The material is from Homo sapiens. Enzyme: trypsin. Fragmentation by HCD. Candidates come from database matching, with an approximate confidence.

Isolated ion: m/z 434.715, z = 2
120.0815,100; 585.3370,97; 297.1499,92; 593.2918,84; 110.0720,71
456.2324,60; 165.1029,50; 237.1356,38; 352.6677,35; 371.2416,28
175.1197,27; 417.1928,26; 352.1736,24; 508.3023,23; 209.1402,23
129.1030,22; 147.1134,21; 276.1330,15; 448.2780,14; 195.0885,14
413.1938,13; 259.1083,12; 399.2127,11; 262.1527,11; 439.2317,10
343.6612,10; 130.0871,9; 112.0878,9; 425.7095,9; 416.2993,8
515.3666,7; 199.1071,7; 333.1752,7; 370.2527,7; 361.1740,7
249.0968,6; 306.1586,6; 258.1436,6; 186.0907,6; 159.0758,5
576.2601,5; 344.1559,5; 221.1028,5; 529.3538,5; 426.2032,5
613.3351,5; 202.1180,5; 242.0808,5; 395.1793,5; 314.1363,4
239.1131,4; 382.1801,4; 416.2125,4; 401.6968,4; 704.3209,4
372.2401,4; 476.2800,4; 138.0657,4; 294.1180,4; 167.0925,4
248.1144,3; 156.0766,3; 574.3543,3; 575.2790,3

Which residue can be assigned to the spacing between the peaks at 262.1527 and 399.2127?
The distance between the peaks is 137.0600, which fits the residue mass of histidine (H), 137.0589.

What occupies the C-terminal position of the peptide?
R = arginine.

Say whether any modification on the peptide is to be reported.
Nope.

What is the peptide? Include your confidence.
FQHGHSR
How sure: 99%

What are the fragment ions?
120.0815 [F immonium], 297.1499 [y5^2], 593.2918 [y5], 110.0720 [H immonium], 456.2324 [y4], 352.6677 [y6-17^2], 175.1197 [y1], 352.1736 [y6-18^2], 276.1330 [b2], 195.0885 [int. HG], 413.1938 [b3], 259.1083 [b2-17], 399.2127 [y3], 262.1527 [y2], 112.0878 [R-17 immonium], 425.7095 [parent-18^2], 576.2601 [y5-17], 426.2032 [parent-17^2], 395.1793 [b3-18], 382.1801 [y3-17], 704.3209 [y6-17], 167.0925 [int. HG-28], 575.2790 [y5-18]

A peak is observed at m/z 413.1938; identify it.
Ion b3 is the peak at m/z 413.1938: the first 3 residues (FQH), charge 1+.